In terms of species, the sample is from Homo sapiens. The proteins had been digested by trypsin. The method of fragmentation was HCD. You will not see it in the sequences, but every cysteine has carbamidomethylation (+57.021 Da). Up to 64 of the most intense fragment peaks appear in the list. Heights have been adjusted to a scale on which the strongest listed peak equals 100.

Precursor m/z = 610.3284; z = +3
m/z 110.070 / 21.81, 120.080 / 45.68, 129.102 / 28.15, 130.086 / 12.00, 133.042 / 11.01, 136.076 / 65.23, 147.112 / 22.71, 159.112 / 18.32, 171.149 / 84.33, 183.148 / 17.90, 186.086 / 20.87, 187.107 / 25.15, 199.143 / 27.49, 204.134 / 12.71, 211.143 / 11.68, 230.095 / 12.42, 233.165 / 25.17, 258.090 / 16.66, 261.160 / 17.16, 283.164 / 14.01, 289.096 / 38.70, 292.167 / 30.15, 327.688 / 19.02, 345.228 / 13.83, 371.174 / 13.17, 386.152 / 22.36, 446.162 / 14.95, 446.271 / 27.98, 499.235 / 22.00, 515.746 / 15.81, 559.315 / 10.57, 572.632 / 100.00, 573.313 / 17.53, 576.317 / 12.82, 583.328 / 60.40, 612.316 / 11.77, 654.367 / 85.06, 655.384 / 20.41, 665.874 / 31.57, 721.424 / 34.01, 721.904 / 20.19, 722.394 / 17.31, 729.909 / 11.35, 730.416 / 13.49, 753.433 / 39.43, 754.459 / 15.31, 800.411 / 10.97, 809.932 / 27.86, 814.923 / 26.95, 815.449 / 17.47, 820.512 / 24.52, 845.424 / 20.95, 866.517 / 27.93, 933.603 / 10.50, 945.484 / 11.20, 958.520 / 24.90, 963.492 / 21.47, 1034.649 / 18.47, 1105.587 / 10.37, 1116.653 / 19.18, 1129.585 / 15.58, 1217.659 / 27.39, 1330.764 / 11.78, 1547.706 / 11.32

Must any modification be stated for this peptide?
None to report.

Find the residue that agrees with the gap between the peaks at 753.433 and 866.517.
Observed difference: 113.084. Matching residue: leucine or isoleucine (L/I). Residue mass: 113.084.

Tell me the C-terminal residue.
The residue is arginine (R).

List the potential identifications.
LPCQITSYLVAHTLGR [99%]

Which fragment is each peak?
{"110.07": "immonium H", "133.04": "immonium C(cam)", "136.08": "immonium Y", "183.15": "a2", "211.14": "b2", "283.16": "y5-H2O++", "292.17": "y5++", "327.69": "y6++", "345.23": "y3", "371.17": "b3", "446.27": "y4", "499.24": "b4", "572.63": "y15+++", "583.33": "y5", "612.32": "b5", "654.37": "y6", "665.87": "y12++", "729.91": "y13++", "730.42": "y13++ iso1", "753.43": "y7", "809.93": "y14++", "866.52": "y8", "1217.66": "y11", "1330.76": "y12"}